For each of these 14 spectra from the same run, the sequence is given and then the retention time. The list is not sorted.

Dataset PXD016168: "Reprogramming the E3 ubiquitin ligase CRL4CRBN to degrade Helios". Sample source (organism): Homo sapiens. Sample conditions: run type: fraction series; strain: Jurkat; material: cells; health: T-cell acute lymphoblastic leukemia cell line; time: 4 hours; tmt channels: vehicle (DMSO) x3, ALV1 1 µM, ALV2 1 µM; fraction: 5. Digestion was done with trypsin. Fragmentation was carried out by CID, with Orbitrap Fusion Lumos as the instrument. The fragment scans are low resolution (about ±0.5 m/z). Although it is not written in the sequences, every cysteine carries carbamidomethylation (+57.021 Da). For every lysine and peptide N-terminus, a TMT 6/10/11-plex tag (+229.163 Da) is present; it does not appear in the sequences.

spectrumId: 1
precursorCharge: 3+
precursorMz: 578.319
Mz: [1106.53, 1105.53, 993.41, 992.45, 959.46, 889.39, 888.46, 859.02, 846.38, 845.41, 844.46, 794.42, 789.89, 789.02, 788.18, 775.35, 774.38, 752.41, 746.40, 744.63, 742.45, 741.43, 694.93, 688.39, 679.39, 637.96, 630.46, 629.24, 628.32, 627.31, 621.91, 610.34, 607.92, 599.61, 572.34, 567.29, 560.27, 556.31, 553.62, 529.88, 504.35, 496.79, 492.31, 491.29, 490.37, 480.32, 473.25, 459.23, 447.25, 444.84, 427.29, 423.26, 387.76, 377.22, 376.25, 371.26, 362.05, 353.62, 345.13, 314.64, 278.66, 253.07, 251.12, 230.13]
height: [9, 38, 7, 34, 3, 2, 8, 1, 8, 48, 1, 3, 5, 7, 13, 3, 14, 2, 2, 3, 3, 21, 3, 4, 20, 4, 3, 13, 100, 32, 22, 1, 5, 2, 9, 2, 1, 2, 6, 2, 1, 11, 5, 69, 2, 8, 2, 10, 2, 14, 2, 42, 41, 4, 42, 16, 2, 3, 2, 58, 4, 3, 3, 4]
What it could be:
1) DNPAFAFLHDK [99%]
Annotation: 628.32 [y3]; 491.29 [y2]; 845.41 [b6]; 423.26 [b6++]; 376.25 [y1]; 387.76 [b5++]; 1105.53 [b8]; 992.45 [b7]; 627.31 [b4]; 621.91 [b9++]; 741.43 [y4]; 679.39 [b10++]; 371.26 [y4++]; 774.38 [b5]; 444.84 [y5++]; 629.24 [y3 isotope]; 496.79 [b7++]; 459.23 [b2]; 572.34 [p-H2O+++]; 888.46 [y5]; 480.32 [y6++]; 846.38 [b6 isotope]; 993.41 [b7 isotope]; 492.31 [y2 isotope]; 637.96 [y9++]; 377.22 [y1 isotope]; 694.93 [y10++]; 959.46 [y6]; 775.35 [b5 isotope]; 742.45 [y4 isotope]; 345.13 [b1]; 473.25 [y2-H2O]; 889.39 [y5 isotope]; 556.31 [b3]
Eluted at 113.1 min

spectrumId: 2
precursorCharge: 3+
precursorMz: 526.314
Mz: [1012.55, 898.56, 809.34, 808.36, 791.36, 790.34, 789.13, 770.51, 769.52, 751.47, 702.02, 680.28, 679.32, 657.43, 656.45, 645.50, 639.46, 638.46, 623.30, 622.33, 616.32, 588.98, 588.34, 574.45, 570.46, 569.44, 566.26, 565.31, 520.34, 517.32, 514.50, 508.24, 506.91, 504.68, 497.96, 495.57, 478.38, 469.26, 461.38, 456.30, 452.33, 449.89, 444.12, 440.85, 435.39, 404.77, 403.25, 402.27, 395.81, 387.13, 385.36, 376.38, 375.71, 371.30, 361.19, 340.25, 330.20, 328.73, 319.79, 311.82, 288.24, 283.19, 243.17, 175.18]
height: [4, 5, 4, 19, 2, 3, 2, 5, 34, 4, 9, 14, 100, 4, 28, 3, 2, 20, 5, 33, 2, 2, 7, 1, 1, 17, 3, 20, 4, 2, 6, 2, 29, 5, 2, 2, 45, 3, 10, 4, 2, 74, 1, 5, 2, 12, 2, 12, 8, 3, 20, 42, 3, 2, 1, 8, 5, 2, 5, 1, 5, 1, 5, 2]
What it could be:
1) LILSLEGGYNLR [99%]
Annotation: 679.32 [y6]; 449.89 [b6++]; 478.38 [b7++]; 769.52 [b5]; 622.33 [y5]; 506.91 [b8++]; 656.45 [b4]; 565.31 [y4]; 638.46 [b4-H2O]; 385.36 [b5++ or y3-NH3]; 808.36 [y7]; 569.44 [b3]; 680.28 [y6 isotope]; 402.27 [y3]; 404.77 [y7++]; 461.38 [y8++]; 702.02 [b11++]; 340.25 [y6++]; 395.81 [y7-H2O++]; 588.34 [b9++]; 440.85 [b6-H2O++]; 504.68 [y9++]; 288.24 [y2]; 770.51 [b5 isotope]; 898.56 [b6]; 623.30 [y5 isotope]; 1012.55 [b8]; 809.34 [y7 isotope]; 751.47 [b5-H2O]; 456.30 [b2]; 657.43 [b4 isotope]; 790.34 [y7-H2O]; 469.26 [b7-H2O++]; 566.26 [y4 isotope]; 645.50 [b10++]; 497.96 [b8-H2O++]; 175.18 [y1]; 639.46 [b4-H2O isotope]; 403.25 [y3 isotope]; 791.36 [y7-H2O isotope]; 570.46 [b3 isotope]
Eluted at 177.2 min

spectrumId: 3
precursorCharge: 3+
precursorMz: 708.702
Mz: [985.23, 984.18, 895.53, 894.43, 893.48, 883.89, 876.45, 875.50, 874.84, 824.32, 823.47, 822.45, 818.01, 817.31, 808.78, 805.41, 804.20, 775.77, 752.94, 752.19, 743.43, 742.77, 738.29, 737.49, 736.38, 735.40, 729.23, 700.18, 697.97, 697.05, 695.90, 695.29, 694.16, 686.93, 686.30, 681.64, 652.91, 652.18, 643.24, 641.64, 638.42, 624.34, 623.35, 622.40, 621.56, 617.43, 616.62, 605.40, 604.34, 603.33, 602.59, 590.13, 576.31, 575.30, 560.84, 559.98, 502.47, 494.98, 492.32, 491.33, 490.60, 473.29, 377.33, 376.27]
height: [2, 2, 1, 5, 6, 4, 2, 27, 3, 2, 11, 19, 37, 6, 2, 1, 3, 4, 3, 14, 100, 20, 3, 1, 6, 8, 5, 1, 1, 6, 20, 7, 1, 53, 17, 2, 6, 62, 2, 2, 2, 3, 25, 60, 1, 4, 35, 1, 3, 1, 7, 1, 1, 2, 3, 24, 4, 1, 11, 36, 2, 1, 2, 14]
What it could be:
1) EHYCLADLASLMDK [99%]
Annotation: 652.18 [b9++]; 622.40 [y3]; 491.33 [y2]; 616.62 [b8++]; 623.35 [y3 isotope]; 559.98 [b7++]; 742.77 [b11-H2O++]; 822.45 [y5]; 686.30 [b10-H2O++]; 752.19 [b11++]; 376.27 [y1]; 823.47 [y5 isotope]; 492.32 [y2 isotope]; 735.40 [y4]; 695.29 [b10++]; 893.48 [y6]; 817.31 [b12++]; 604.34 [y3-H2O]; 377.33 [y1 isotope]; 605.40 [y3-H2O isotope]
Eluted at 175.7 min

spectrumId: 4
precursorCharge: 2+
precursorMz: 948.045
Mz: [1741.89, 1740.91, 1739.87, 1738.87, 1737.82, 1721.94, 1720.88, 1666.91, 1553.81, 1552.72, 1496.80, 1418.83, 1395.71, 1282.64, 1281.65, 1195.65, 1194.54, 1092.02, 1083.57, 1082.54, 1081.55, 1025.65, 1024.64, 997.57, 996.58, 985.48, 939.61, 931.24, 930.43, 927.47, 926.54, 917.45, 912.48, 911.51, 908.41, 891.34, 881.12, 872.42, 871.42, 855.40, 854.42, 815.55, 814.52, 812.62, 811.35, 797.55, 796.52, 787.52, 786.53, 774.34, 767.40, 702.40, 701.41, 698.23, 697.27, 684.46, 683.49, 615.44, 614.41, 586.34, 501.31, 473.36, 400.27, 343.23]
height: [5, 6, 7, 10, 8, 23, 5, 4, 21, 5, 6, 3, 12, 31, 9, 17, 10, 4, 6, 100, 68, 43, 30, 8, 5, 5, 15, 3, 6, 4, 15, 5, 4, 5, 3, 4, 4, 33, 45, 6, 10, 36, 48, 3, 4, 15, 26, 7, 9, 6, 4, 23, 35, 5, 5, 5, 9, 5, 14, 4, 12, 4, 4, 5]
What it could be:
1) LGTLSLPLPPAQTSDR [99%]
Annotation: 1081.55 [y10]; 814.52 [b6]; 871.42 [y8]; 701.41 [b5]; 1024.64 [b8]; 796.52 [b6-H2O]; 797.55 [b6-H2O isotope]; 614.41 [b4]; 501.31 [b3]; 854.42 [y8-NH3]; 1194.54 [y11]; 683.49 [b5-H2O]; 1281.65 [y12]; 786.53 [a6]; 774.34 [y7]; 855.40 [y8-NH3 isotope]; 1720.88 [b15]; 996.58 [a8]; 615.44 [b4 isotope]; 684.46 [b5-H2O isotope]; 911.51 [b7]; 343.23 [b1]; 1552.72 [y15]; 400.27 [b2]; 473.36 [a3]; 586.34 [a4]
Eluted at 161.0 min

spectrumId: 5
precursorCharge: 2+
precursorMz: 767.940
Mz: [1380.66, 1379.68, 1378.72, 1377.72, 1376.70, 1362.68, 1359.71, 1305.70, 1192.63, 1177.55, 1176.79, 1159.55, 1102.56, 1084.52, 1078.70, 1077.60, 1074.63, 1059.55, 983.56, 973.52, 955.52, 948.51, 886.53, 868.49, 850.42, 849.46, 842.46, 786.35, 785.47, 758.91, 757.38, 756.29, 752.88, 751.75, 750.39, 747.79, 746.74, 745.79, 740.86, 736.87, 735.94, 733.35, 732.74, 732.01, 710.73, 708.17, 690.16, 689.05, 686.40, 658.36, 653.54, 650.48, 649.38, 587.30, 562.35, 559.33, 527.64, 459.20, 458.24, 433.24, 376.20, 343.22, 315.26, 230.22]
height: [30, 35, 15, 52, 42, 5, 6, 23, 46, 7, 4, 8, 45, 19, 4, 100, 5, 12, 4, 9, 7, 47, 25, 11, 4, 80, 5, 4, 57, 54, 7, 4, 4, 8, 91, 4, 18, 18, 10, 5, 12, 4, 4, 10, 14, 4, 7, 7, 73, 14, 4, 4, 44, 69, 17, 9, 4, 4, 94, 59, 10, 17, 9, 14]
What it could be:
1) LDEVVTSEGK [99%]
Annotation: 1077.60 [y8]; 458.24 [b2]; 750.39 [y5]; 849.46 [y6]; 686.40 [b4]; 587.30 [b3]; 433.24 [y2]; 785.47 [b5]; 758.91 [p-H2O++]; 948.51 [y7]; 1192.63 [y9]; 1102.56 [b8]; 649.38 [y4]; 886.53 [b6]; 1084.52 [b8-H2O]; 562.35 [y3]; 343.22 [b1]; 658.36 [a4]; 1059.55 [y8-H2O]; 868.49 [b6-H2O]; 376.20 [y1]; 559.33 [a3]; 973.52 [b7]; 315.26 [a1]; 1159.55 [b9]; 757.38 [a5]; 955.52 [b7-H2O]; 1074.63 [a8]; 1078.70 [y8 isotope]; 733.35 [y5-NH3]; 850.42 [y6 isotope]; 459.20 [b2 isotope]; 650.48 [y4 isotope]; 786.35 [b5 isotope]
Eluted at 70.8 min

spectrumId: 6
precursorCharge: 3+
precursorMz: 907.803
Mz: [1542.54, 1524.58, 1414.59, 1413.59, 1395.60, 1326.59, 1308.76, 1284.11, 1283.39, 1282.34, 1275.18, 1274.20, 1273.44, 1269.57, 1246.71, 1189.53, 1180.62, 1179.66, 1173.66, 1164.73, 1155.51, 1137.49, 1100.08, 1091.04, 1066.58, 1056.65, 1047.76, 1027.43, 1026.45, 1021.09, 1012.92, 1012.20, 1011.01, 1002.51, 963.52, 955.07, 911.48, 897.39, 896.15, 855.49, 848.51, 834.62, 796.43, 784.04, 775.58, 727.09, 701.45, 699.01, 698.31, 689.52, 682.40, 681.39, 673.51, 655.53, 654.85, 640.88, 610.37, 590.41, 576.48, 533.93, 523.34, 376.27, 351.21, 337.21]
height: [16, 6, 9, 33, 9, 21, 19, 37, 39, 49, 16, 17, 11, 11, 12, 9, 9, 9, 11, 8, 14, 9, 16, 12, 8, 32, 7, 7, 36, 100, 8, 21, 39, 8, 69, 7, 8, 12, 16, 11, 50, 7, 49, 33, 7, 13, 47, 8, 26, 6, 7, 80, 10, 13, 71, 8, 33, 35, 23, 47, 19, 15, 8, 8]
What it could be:
1) NKPGPNIESGNEDDDASFK [99%]
Annotation: 1021.09 [b15++]; 681.39 [y4]; 654.85 [b8++]; 963.52 [b14++]; 848.51 [b12++]; 796.43 [y5]; 701.45 [b2]; 533.93 [b6++]; 1011.01 [y17++]; 1026.45 [y7]; 590.41 [b7++]; 784.04 [b11++]; 1413.59 [y11]; 610.37 [y3]; 1056.65 [b16++]; 698.31 [b9++ or y11-H2O++]; 1326.59 [y10]; 1308.76 [b8]; 523.34 [y2]; 1542.54 [y12]; 1100.08 [b17++]; 376.27 [y1]; 1155.51 [y8]; 727.09 [b10++]; 1091.04 [b17-H2O++]; 855.49 [b4]; 1269.57 [y9]; 1173.66 [b18++]; 673.51 [a2]; 1180.62 [y18-H2O++]; 1179.66 [b7]; 1414.59 [y11 isotope]; 1137.49 [y8-H2O]; 1189.53 [y18++]; 1395.60 [y11-H2O or b9]; 1066.58 [b6]; 351.21 [b2++]; 1164.73 [b18-H2O++]; 911.48 [y6]; 1027.43 [y7 isotope]; 682.40 [y4 isotope]; 689.52 [b9-H2O++]; 1524.58 [y12-H2O]
Eluted at 55.1 min

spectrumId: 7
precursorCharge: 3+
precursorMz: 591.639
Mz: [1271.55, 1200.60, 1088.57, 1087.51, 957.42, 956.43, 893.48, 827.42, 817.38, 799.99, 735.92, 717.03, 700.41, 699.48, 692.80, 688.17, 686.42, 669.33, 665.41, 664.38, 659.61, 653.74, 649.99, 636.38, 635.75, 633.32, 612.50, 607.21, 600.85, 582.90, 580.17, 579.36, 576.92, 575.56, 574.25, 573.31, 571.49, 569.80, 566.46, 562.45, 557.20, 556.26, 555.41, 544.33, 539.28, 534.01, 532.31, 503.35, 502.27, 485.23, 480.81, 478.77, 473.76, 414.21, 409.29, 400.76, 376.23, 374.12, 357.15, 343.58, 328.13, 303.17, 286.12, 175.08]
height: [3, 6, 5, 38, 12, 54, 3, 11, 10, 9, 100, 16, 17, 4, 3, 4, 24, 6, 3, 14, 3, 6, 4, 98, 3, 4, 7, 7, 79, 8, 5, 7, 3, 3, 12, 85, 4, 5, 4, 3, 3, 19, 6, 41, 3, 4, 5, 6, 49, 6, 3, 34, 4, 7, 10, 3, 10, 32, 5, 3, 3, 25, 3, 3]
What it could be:
1) FMVGYEMLAQAQR [99%]
Annotation: 735.92 [b11++]; 636.38 [b9++]; 573.31 [y5]; 600.85 [b8++]; 956.43 [b6]; 502.27 [y4]; 544.33 [b7++]; 1087.51 [b7]; 478.77 [b6++]; 374.12 [y3]; 303.17 [y2]; 686.42 [y6]; 556.26 [y5-NH3]; 700.41 [b10++]; 664.38 [b4]; 957.42 [b6 isotope]; 574.25 [y5 isotope]; 827.42 [b5]; 817.38 [y7]; 409.29 [y7++]; 799.99 [b12++]; 579.36 [a3]; 607.21 [b3]; 485.23 [y4-NH3]; 669.33 [y6-NH3]; 1200.60 [b8]; 503.35 [y4 isotope]; 1088.57 [b7 isotope]; 357.15 [y3-NH3]; 473.76 [y8++]; 633.32 [y11++]; 175.08 [y1]; 557.20 [y5-NH3 isotope]; 286.12 [y2-NH3]; 1271.55 [b9]; 665.41 [b4 isotope]
Eluted at 174.3 min

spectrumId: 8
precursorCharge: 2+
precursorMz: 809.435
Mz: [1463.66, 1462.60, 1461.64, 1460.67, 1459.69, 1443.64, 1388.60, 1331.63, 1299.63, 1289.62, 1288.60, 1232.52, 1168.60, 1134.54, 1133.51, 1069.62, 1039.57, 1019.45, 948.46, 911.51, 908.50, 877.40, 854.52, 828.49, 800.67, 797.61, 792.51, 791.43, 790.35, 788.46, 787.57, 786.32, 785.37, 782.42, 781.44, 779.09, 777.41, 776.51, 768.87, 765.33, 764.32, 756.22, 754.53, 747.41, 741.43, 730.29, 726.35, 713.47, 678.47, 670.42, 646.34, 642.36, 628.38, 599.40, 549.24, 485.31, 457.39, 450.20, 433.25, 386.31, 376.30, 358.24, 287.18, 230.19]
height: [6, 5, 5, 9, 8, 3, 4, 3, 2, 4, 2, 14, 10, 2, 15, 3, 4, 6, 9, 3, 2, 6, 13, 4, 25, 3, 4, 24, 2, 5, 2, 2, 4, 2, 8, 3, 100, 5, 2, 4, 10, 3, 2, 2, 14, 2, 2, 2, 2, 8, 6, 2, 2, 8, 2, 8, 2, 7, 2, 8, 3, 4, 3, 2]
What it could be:
1) GVVNAALGQEMGSR [99%]
Annotation: 800.67 [p-H2O++]; 1133.51 [y11]; 741.43 [b6]; 1232.52 [y12]; 854.52 [b7]; 764.32 [y7]; 1168.60 [b10]; 948.46 [y9]; 670.42 [b5]; 485.31 [b3]; 386.31 [b2]; 599.40 [b4]; 450.20 [y4]; 1019.45 [y10]; 877.40 [y8]; 765.33 [y7 isotope]; 1039.57 [b9]; 358.24 [a2]; 287.18 [b1]; 911.51 [b8]; 1443.64 [b13]; 1331.63 [y13]; 1299.63 [b11]; 1134.54 [y11 isotope]; 642.36 [a5]; 457.39 [a3]; 713.47 [a6]
Eluted at 66.4 min

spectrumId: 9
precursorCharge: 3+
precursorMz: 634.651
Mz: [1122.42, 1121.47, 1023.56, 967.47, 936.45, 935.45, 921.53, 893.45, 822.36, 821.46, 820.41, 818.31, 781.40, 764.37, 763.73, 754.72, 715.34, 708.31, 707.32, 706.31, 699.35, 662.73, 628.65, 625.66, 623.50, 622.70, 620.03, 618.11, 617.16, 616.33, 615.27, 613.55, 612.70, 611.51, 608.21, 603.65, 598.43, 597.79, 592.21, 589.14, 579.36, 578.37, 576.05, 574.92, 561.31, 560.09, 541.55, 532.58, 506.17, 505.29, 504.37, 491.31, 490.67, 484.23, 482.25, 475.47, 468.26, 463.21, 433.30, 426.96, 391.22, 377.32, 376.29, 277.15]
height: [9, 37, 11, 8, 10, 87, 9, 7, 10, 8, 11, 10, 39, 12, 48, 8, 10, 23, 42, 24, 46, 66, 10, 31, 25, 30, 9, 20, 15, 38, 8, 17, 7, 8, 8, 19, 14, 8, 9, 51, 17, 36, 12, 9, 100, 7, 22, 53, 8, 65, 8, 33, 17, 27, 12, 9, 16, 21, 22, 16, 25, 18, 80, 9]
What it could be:
1) M[Oxidation]NESDIWFEEK [99%]
Annotation: 561.31 [b7++]; 935.45 [b6]; 376.29 [y1]; 505.29 [y2]; 763.73 [b10++ or y10++]; 699.35 [b9++]; 707.32 [b4]; 781.40 [y4]; 616.33 [y3-H2O]; 1121.47 [b7]; 491.31 [b2]; 484.23 [y5++]; 391.22 [y4++]; 706.31 [y9++]; 708.31 [b4 isotope]; 463.21 [a2]; 377.32 [y1 isotope]; 468.26 [b6++]; 617.16 [y3-H2O isotope]; 598.43 [y7++]; 936.45 [b6 isotope]; 822.36 [b5]; 628.65 [p-H2O+++]; 592.21 [a3]; 1122.42 [b7 isotope]; 506.17 [y2 isotope]; 967.47 [y5]
Eluted at 109.9 min

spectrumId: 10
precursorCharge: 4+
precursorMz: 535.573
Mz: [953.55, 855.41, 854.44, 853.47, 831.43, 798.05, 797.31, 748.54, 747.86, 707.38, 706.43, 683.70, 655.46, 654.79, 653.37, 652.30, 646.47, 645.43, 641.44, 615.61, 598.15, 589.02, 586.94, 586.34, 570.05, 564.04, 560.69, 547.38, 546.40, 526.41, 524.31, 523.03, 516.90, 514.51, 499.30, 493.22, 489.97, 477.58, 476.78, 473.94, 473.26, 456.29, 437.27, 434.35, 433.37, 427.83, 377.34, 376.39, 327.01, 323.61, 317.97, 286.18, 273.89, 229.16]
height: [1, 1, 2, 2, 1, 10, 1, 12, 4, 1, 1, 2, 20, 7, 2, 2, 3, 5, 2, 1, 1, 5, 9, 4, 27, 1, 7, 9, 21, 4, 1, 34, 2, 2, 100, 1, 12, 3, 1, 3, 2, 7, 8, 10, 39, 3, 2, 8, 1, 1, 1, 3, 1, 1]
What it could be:
1) IFRPSDLIHGEVLGK [99%]
Annotation: 433.37 [y2]; 570.05 [b13+++]; 546.40 [y3]; 434.35 [y2 isotope]; 547.38 [y3 isotope]; 376.39 [y1]; 645.43 [y4]; 586.34 [b8++]; 683.70 [b10++]; 377.34 [y1 isotope]
Eluted at 136.7 min

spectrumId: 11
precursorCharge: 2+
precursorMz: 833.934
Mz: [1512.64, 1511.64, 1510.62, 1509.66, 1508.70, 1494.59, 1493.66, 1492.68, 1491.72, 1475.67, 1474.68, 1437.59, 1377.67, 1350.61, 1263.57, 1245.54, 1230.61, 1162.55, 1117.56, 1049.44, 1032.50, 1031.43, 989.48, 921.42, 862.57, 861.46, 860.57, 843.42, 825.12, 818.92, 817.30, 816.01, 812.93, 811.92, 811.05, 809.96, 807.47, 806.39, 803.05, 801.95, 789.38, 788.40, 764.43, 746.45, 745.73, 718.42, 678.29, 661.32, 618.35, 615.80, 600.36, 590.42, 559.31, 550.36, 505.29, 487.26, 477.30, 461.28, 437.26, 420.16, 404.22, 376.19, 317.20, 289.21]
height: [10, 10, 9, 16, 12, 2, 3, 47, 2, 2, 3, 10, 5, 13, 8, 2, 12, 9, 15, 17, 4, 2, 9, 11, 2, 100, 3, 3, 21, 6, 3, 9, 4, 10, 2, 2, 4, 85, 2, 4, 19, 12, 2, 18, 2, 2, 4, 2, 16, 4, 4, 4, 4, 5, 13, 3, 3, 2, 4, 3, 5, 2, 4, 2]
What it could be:
1) SSTIQDQQLFDR [99%]
Annotation: 861.46 [b6]; 806.39 [y6]; 1492.68 [b11]; 825.12 [p-H2O++]; 789.38 [y6-NH3]; 746.45 [b5]; 1049.44 [y8]; 618.35 [b4]; 1117.56 [b8]; 505.29 [b3]; 1350.61 [y11]; 1230.61 [b9]; 788.40 [y6-H2O]; 921.42 [y7]; 1162.55 [y9]; 989.48 [b7]; 1263.57 [y10]; 1377.67 [b10]; 550.36 [y4]; 404.22 [b2]; 807.47 [y6 isotope]; 317.20 [b1]; 600.36 [b4-H2O]; 590.42 [a4]; 678.29 [y5]; 1032.50 [y8-NH3]; 437.26 [y3]; 843.42 [b6-H2O]; 487.26 [b3-H2O]; 477.30 [a3]; 420.16 [y3-NH3]; 1493.66 [b11 isotope]; 1474.68 [b11-H2O]; 376.19 [a2]; 718.42 [a5]; 289.21 [a1]; 862.57 [b6 isotope]; 661.32 [y5-NH3]; 1031.43 [y8-H2O]
Eluted at 56.0 min

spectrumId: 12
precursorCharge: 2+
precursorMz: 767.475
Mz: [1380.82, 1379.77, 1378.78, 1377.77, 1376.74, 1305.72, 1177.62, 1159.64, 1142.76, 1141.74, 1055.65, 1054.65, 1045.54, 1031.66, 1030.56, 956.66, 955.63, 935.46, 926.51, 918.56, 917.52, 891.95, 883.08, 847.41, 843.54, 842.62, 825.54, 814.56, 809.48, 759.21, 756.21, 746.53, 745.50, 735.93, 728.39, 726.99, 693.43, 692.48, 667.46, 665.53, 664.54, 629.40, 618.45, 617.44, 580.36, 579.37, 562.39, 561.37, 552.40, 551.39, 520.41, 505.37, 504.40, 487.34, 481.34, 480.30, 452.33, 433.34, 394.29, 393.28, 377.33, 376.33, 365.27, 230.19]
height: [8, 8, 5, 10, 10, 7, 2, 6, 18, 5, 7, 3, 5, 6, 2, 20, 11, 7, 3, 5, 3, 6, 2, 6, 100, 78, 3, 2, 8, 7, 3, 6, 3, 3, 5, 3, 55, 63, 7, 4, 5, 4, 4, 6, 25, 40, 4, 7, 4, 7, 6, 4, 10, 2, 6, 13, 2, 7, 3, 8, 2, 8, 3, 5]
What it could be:
1) YSVIPQIQK [99%]
Annotation: 842.62 [y5]; 692.48 [b4]; 579.37 [b3]; 480.30 [b2]; 955.63 [y6]; 504.40 [y2]; 393.28 [b1]; 376.33 [y1]; 551.39 [a3]; 561.37 [b3-H2O]; 617.44 [y3]; 664.54 [a4]; 505.37 [y2 isotope]; 365.27 [a1]; 745.50 [y4]; 917.52 [b6]; 1054.65 [y7]; 825.54 [y5-NH3]; 394.29 [b1 isotope]; 487.34 [y2-NH3]; 1030.56 [b7]; 377.33 [y1 isotope]; 452.33 [a2]
Eluted at 110.7 min

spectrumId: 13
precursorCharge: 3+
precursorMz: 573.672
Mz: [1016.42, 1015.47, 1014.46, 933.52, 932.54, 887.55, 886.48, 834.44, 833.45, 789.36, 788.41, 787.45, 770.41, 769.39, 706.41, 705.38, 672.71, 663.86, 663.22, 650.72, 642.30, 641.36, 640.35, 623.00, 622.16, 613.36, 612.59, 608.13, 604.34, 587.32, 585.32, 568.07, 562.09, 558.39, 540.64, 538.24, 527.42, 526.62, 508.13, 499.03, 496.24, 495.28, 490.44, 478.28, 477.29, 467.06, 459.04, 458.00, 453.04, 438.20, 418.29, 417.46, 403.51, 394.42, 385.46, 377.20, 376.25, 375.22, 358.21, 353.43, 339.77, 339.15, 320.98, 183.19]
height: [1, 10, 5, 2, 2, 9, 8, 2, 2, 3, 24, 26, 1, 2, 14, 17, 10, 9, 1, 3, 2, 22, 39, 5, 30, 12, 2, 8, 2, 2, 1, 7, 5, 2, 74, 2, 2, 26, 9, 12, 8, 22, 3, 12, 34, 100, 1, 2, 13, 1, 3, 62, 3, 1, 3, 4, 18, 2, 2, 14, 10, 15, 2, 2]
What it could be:
1) QHPIQVFYTK [99%]
Annotation: 467.06 [b6++]; 540.64 [b7++]; 417.46 [b5++]; 640.35 [y3]; 477.29 [y2]; 622.16 [b8++]; 787.45 [y4]; 495.28 [b2]; 376.25 [y1]; 705.38 [b4]; 353.43 [b4++]; 508.13 [y6++]; 663.86 [b9-NH3++ or b9-H2O++]; 496.24 [b2 isotope]; 886.48 [y5]; 1014.46 [y6]; 377.20 [y1 isotope]; 833.45 [b5]; 932.54 [b6]
Eluted at 67.1 min

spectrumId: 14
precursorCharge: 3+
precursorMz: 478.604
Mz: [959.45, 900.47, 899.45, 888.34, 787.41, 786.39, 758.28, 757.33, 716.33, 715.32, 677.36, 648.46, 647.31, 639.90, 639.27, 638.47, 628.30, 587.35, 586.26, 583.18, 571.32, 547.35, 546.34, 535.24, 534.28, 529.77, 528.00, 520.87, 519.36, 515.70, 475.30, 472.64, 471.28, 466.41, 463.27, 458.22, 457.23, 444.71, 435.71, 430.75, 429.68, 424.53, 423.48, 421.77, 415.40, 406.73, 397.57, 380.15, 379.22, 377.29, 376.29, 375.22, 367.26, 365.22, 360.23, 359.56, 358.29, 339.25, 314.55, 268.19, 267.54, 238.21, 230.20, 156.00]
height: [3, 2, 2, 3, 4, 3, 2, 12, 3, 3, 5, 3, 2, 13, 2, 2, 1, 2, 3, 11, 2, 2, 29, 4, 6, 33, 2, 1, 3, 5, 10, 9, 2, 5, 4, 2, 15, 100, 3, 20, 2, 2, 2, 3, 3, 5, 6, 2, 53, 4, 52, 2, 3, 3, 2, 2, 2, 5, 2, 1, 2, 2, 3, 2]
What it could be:
1) HFGGEMAVK [99%]
Annotation: 444.71 [b6++]; 379.22 [b5++]; 376.29 [y1]; 529.77 [b8++]; 546.34 [y3]; 457.23 [y2-H2O]; 757.33 [b5]; 475.30 [y2]; 472.64 [p-H2O+++]; 534.28 [y8++]; 677.36 [y4]; 377.29 [y1 isotope]; 435.71 [b6-H2O++]; 367.26 [b1]; 888.34 [b6]; 959.45 [b7]; 547.35 [y3 isotope]; 458.22 [y2-H2O isotope]; 758.28 [b5 isotope]; 628.30 [b4]
Eluted at 41.5 min